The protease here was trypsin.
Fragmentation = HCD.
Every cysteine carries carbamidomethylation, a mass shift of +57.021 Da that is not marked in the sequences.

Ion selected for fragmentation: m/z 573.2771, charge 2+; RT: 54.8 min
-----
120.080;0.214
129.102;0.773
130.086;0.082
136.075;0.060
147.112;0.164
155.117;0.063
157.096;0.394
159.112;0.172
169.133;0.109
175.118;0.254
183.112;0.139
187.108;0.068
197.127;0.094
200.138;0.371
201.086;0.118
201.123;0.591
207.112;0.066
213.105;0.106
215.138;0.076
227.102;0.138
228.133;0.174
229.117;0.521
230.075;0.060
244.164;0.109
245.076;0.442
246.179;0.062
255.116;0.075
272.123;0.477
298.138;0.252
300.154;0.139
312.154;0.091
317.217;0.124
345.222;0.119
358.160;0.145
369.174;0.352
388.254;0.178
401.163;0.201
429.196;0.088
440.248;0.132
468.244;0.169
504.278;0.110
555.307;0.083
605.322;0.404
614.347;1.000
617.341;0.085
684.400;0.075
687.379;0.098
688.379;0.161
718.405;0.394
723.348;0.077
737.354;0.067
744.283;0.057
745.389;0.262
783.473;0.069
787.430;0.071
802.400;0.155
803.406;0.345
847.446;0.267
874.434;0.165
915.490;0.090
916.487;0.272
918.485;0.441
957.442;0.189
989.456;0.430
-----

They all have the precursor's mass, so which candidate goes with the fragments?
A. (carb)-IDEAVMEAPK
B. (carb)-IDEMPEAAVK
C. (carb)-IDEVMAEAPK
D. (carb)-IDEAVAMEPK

Candidate B.

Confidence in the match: 99%
Marked peaks: 129.102 a1, 130.086 y1-NH3, 147.112 y1, 157.096 b1, 246.179 y2, 272.123 b2, 298.138 internal PEA, 317.217 y3, 369.174 internal PEAA, 388.254 y4, 401.163 b3, 468.244 internal PEAAV, 614.347 y6, 745.389 y7, 874.434 y8, 989.456 y9
Probably co-isolated: NLIDAGVDGLR/2 at m/z 571.81, with 175.118 y1, 228.133 b2, 345.222 y3, 687.379 y7, 802.400 y8, 915.490 y9